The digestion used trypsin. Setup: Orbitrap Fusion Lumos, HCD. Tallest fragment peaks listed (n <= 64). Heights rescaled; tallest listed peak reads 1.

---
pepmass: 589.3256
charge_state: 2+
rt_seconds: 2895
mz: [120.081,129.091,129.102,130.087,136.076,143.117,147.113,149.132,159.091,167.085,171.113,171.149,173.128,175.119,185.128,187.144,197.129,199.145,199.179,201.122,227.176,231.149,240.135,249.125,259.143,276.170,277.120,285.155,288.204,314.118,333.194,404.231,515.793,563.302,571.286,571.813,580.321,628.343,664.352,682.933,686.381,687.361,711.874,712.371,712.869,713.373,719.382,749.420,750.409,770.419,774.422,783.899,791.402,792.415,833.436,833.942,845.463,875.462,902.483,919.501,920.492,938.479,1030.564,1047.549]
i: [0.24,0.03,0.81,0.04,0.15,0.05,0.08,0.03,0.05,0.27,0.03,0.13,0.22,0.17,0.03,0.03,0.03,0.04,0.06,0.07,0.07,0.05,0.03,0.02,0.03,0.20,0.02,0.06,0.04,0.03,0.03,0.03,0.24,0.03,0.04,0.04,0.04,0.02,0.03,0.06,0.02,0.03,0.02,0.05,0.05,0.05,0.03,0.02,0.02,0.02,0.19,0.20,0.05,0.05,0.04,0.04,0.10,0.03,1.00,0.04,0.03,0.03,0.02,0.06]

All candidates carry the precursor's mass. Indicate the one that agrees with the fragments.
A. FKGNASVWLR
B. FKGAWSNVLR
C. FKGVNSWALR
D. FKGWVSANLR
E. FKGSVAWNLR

B.

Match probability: 99%
Ion assignments: immonium F at 120.081, immonium W at 159.091, y1 at 175.119, b2-17 at 259.143, b2 at 276.170, y2 at 288.204, b3 at 333.194, b4 at 404.231, y9^2+ at 515.793, precursor-18^2+ at 580.321, y6 at 774.422, y7 at 845.463, y8 at 902.483, y9 at 1030.564